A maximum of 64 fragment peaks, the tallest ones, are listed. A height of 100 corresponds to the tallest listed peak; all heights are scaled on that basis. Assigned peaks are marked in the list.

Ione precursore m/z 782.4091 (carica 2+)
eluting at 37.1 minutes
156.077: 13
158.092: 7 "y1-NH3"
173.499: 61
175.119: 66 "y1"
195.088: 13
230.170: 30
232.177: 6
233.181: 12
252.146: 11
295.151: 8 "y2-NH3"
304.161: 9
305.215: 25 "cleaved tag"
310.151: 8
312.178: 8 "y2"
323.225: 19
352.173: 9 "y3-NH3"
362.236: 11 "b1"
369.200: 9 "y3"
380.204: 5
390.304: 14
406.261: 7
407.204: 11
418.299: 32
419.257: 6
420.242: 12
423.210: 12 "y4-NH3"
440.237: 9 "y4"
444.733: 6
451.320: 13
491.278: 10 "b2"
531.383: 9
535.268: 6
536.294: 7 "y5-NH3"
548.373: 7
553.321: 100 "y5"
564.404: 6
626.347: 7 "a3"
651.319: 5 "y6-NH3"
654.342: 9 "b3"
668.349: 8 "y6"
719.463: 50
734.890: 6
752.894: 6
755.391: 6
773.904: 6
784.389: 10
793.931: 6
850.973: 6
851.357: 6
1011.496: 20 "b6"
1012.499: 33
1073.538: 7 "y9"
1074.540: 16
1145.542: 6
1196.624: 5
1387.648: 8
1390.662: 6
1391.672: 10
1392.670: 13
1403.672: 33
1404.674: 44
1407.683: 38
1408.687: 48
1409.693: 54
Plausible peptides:
  (+304.21)-GEYEIDIAGHR - very high
Formula: C62[13C]7H107N17[15N]2O22; Monoisotopic mass: 1562.8014 Da; Mass error: +1.5 ppm; Cleavages seen: 9 of 10; Source protein: Pyruvate dehydrogenase phosphatase regulatory subunit, mitochondrial (Pdpr, A0A8I5ZQQ3); Observed mass: 1562.804 Da

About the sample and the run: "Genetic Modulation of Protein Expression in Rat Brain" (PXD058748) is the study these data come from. The analysed material came from Rattus norvegicus. Sample details: material: whole brain. enzyme=trypsin. Fragmentation was carried out by HCD, with Orbitrap Fusion as the instrument.